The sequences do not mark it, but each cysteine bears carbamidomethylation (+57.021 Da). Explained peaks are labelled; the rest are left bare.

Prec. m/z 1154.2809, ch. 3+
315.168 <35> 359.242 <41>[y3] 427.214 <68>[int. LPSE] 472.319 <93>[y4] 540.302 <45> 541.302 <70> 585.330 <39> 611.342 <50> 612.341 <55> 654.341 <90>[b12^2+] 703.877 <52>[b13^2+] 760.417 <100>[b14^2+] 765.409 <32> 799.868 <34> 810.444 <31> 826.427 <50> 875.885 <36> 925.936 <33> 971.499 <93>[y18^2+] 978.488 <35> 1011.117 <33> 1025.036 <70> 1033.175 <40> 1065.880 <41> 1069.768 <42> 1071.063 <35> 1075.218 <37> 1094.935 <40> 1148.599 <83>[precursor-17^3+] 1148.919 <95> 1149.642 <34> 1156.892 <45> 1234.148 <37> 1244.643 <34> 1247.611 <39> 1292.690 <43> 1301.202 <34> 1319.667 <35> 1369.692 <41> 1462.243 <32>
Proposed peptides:
1. HPSESLTILTDLVLPSETNPLNNLFGGELLAR - 0.55

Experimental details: Species: Flavobacterium sp. F52. Sample conditions: material: whole cells; medium: minimal A medium with glucose. The protease here was trypsin. Measurements were performed with Orbitrap Fusion as the instrument.